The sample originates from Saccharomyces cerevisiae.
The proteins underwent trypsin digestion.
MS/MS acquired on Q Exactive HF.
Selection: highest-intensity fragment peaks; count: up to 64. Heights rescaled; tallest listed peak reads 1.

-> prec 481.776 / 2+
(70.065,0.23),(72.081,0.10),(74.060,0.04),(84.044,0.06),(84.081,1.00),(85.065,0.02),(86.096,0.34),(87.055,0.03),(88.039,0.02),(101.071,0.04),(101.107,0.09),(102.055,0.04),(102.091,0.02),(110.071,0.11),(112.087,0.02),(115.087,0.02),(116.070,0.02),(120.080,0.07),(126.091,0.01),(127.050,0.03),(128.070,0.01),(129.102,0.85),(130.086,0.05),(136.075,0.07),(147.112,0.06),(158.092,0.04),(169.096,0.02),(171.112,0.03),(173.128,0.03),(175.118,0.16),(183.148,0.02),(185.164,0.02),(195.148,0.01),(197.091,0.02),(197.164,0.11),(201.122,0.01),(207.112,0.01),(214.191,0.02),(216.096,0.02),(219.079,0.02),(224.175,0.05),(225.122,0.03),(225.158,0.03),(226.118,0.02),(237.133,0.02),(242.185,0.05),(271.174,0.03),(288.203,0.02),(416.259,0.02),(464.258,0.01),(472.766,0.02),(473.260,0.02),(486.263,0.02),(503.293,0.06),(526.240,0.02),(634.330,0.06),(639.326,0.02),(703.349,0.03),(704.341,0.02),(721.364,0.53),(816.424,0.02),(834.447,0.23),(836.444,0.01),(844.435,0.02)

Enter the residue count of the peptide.
8 residues long.

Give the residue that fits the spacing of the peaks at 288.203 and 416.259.
Here the gap is 128.056, a match for glutamine (Q) with its residue mass of 128.059.

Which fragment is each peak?
175.118: y1
288.203: y2
416.259: y3
503.293: y4
634.330: y5
721.364: y6
834.447: y7
242.185: b2
158.092: y1-NH3
271.174: y2-NH3
486.263: y4-NH3
703.349: y6-H2O
704.341: y6-NH3
224.175: b2-H2O
225.158: b2-NH3
101.107: a1
214.191: a2
472.766: precursor-H2O^2+
473.260: precursor-NH3^2+
84.044: immonium Q-NH3
84.081: immonium K-NH3
86.096: immonium L/I
101.071: immonium Q
112.087: immonium R-NH3

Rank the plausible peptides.
KLSMSQLR - 0.99

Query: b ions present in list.
b2.

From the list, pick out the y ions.
y1, y2, y3, y4, y5, y6 and y7.

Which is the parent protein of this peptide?
Serine/threonine-protein kinase HRK1 (HRK1, Q08732), residues 137 to 144.